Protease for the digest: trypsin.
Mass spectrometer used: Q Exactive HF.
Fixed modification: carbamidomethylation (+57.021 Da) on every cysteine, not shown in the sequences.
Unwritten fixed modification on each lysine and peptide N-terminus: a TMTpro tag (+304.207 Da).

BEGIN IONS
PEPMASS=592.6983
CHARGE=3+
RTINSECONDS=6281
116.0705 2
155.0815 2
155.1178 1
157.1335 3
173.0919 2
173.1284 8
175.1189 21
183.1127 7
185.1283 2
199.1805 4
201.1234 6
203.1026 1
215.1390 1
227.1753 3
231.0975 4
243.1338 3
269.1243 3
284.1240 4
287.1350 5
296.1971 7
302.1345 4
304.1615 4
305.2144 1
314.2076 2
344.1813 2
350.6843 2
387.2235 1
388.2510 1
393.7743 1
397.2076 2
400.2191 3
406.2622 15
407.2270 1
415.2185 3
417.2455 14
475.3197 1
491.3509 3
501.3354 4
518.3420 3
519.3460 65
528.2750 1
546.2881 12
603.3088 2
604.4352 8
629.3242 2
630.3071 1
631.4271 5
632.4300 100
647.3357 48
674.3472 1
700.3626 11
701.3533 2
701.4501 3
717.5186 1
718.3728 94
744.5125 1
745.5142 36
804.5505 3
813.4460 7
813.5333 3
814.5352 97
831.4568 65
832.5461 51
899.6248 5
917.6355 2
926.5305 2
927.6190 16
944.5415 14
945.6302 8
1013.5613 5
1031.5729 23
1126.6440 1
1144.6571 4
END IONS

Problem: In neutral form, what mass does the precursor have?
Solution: Result 1775.073 Da; calc: (m/z − 1.00728) × 3.

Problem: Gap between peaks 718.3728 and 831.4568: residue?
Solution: Gap: 113.0840 | Match: leucine or isoleucine (L/I) | Residue mass: 113.0841

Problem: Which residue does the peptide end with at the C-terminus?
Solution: R, arginine.

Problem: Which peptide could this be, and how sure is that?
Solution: TLLLSLLATEIER
How sure: 0.99
Other possibilities: none in contention

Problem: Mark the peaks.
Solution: 155.0815 = internal AT-H2O | 157.1335 = internal LA-CO | 173.0919 = internal AT | 173.1284 = internal LS-CO | 175.1189 = y1 | 183.1127 = internal LS-H2O | 185.1283 = internal LA | 199.1805 = internal LL-CO | 201.1234 = internal LS | 203.1026 = internal TE-CO | 215.1390 = internal EI-CO | 227.1753 = internal LL | 231.0975 = internal TE | 243.1338 = internal EI | 284.1240 = internal ATE-H2O | 287.1350 = y2-NH3 | 296.1971 = internal LLS-H2O | 302.1345 = internal ATE | 304.1615 = y2 | 305.2144 = cleaved tag | 314.2076 = internal LLS | 344.1813 = internal TEI | 350.6843 = y6-H2O 2+ | 400.2191 = y3-NH3 | 406.2622 = b1 | 407.2270 = y7-H2O 2+ | 415.2185 = internal LATE | 417.2455 = y3 | 491.3509 = a2 | 501.3354 = b2-H2O | 519.3460 = b2 | 528.2750 = y4-H2O | 546.2881 = y4 | 604.4352 = a3 | 629.3242 = y5-H2O | 630.3071 = y5-NH3 | 632.4300 = b3 | 647.3357 = y5 | 700.3626 = y6-H2O | 701.3533 = y6-NH3 | 717.5186 = a4 | 718.3728 = y6 | 745.5142 = b4 | 804.5505 = a5 | 813.4460 = y7-H2O | 814.5352 = b5-H2O | 831.4568 = y7 | 832.5461 = b5 | 917.6355 = a6 | 926.5305 = y8-H2O | 927.6190 = b6-H2O | 944.5415 = y8 | 945.6302 = b6 | 1013.5613 = y9-H2O | 1031.5729 = y9 | 1126.6440 = y10-H2O | 1144.6571 = y10

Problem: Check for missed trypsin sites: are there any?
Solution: None present.

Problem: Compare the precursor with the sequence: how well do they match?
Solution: The m/z should be 592.6982 in theory, so the error is +0.1 ppm.